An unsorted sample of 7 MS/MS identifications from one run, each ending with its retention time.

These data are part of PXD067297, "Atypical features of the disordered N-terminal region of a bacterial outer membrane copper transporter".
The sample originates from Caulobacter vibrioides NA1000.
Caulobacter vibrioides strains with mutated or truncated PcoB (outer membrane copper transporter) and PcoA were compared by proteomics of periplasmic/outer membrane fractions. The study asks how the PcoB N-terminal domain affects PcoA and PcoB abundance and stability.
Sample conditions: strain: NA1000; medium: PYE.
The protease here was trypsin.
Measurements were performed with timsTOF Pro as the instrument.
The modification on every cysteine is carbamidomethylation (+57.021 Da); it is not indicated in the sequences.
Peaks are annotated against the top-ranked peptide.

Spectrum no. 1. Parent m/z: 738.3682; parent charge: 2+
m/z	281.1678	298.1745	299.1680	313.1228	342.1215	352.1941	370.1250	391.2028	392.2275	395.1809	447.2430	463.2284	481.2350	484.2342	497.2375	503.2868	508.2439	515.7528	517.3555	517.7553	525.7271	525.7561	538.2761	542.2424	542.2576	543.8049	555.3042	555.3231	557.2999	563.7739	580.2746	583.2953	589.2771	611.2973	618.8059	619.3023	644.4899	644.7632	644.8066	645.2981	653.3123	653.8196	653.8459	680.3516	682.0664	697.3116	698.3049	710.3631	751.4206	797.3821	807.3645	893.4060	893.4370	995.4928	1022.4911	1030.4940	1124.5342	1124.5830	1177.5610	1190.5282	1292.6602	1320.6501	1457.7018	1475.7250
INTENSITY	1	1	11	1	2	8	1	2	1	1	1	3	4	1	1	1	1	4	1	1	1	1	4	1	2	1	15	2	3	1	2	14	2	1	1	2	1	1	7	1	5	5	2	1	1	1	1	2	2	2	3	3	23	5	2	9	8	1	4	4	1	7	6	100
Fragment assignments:
internal-PVT	298.17
b3	299.17
y3	352.19
y4-H2O	463.23
y4	481.24
y9++	515.75
internal-PVTDE	542.24
a5	555.30
y10-H2O++	580.27
b5	583.30
y10++	589.28
b11++	611.30
y11-NH3++	644.81
y11++	653.31
y11++ iso1	653.82
b6	680.35
y6	697.31
y8	893.44
b9	995.49
y9	1030.49
b10	1124.53
y10	1177.56
a12	1292.66
b12	1320.65
precursor	1475.73
Putative peptide: AVQFHPVTDEPVH, 0.99
Eluted at 25.5 min

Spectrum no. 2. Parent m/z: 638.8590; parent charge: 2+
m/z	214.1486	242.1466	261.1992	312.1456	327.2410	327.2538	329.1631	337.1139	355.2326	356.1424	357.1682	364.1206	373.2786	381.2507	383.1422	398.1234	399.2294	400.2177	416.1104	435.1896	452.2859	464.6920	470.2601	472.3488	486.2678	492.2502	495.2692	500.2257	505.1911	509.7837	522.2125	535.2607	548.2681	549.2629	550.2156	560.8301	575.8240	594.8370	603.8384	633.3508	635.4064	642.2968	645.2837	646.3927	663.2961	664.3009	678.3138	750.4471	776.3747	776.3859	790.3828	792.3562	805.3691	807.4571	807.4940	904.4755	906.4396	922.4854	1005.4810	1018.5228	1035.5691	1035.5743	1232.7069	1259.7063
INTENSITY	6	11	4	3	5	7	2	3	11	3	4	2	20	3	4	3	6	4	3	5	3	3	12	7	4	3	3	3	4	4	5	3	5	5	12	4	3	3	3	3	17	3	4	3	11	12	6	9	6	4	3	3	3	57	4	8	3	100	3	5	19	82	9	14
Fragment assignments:
b3	242.15
b4	355.23
y3	373.28
b5	470.26
y4	472.35
y9-NH3++	509.78
y11-NH3++	594.84
y5	635.41
b7	642.30
y6	750.45
b8	805.37
y7	807.46
y8-H2O	904.48
y8	922.49
y9	1035.57
Putative peptide: AGILDGDYVIIK, 0.99
Eluted at 45.5 min

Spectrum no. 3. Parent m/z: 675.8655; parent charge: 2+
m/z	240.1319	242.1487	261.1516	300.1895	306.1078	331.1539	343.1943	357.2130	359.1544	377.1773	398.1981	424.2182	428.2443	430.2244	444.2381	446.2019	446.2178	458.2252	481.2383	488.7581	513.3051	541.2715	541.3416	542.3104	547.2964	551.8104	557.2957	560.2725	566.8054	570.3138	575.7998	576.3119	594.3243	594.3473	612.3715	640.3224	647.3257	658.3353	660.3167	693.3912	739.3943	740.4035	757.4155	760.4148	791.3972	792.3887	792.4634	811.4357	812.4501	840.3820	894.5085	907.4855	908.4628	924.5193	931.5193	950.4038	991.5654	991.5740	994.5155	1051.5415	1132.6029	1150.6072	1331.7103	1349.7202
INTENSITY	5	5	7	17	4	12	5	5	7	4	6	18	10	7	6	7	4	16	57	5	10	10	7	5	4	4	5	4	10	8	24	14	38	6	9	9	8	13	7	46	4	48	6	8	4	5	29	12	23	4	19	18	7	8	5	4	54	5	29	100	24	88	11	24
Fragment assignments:
y3	261.15
b3	300.19
internal-VVGS	343.19
b4	357.21
internal-VGSD	359.15
y4	424.22
b5	444.24
y5	481.24
y10-H2O++	488.76
y12-H2O++	566.81
y12++	575.80
y6	594.32
b7-H2O	640.32
b7	658.34
y7	693.39
b8-H2O	739.39
b8	757.42
y8	792.46
y9	907.49
y10	994.52
y11	1051.54
y12-H2O	1132.60
y12	1150.61
Putative peptide: TVVGSDVVLGYGGK, 0.99
Eluted at 31.5 min

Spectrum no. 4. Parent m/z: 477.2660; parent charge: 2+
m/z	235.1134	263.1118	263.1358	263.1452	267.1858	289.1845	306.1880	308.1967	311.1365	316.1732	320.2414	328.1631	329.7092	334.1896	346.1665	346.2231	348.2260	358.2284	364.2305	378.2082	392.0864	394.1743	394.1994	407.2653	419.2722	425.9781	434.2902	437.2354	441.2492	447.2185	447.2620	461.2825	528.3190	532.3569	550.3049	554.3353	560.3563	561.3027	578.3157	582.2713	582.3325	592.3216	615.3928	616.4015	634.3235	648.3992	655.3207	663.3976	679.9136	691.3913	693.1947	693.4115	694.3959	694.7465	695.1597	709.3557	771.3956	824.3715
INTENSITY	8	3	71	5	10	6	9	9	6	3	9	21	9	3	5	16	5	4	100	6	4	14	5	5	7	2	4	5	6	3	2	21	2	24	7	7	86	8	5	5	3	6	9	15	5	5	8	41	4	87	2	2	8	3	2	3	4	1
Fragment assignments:
y2	263.14
internal-PVM	328.16
b3-H2O	346.22
b3	364.23
y3	394.17
b4	461.28
a5	532.36
b5	560.36
a6	663.40
b6	691.39
Putative peptide: LLHPVMPF, 0.85; alternatively other, 0.15
Eluted at 47.6 min

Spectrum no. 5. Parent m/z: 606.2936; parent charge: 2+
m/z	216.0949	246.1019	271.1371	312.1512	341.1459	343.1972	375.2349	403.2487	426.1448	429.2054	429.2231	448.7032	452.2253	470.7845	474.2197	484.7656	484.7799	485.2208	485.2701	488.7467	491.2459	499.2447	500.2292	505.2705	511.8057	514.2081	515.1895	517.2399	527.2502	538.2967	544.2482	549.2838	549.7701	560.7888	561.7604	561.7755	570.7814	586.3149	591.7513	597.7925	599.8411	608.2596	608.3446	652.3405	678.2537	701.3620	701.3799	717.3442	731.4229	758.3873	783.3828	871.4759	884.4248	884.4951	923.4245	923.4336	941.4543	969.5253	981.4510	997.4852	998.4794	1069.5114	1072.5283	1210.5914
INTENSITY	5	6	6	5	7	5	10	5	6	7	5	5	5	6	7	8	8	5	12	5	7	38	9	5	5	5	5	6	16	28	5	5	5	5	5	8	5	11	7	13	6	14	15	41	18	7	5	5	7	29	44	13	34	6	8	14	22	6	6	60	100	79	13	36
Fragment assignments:
b4	271.14
y3	375.23
b6	429.21
y4	538.30
y11-H2O++	561.78
y11++	570.78
precursor-NH3++	597.79
y5	652.34
y6	783.38
y7	884.42
y8-H2O	923.43
y8	941.45
y9-NH3	981.45
y9	998.48
y10	1069.51
Putative peptide: AAAGGTMNYVTR, 0.99
Eluted at 21.4 min

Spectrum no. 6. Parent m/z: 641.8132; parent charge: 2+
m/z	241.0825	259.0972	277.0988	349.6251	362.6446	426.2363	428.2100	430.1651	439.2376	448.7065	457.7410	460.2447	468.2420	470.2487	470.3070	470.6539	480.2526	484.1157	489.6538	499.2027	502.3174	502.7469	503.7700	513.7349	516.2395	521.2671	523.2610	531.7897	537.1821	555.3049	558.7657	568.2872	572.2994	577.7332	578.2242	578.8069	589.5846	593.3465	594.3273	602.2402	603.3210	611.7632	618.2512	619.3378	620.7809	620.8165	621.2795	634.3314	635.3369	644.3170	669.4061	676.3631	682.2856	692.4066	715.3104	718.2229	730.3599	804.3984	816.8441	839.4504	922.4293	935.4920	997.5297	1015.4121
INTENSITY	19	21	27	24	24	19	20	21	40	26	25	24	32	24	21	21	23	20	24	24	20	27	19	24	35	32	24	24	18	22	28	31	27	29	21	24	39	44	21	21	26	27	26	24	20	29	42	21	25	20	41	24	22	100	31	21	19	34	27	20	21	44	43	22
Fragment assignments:
y2-H2O	259.10
y2	277.10
b10++	468.24
b5	480.25
b11++	503.77
b12++	568.29
b6	593.35
b7	692.41
b10	935.49
Putative peptide: AVHTALVEGGAEE, 0.98
Eluted at 22.3 min

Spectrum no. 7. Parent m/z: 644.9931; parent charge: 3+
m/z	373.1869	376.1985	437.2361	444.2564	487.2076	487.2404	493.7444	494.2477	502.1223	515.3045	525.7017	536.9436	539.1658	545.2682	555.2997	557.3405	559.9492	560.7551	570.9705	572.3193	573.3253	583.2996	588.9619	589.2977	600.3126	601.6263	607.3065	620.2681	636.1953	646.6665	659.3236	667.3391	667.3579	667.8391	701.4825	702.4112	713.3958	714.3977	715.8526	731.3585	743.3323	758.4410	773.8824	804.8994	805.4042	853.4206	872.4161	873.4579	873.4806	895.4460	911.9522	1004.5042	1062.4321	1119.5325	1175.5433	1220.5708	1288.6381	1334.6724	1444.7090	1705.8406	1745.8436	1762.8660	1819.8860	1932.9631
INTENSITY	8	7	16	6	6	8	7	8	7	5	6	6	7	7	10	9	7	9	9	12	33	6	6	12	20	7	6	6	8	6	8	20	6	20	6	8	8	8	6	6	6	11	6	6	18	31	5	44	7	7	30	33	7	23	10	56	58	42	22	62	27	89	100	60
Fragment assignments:
internal-PFQ	373.19
y8++	437.24
y9-NH3++	494.25
a6	572.32
y5	573.33
b6	600.31
y12++	667.34
y12++ iso1	667.84
b7	713.40
y13++	731.36
y7	758.44
y14++	804.90
y15++	853.42
y8	873.46
y9	1004.50
y10	1119.53
b11	1175.54
y11	1220.57
y13-NH3	1444.71
y15	1705.84
y16-NH3	1745.84
y16	1762.87
y17	1819.89
precursor	1932.96
Putative peptide: IGGPFQLTDMN[Deamidated]GKPVTEK, 0.99
Eluted at 35.7 min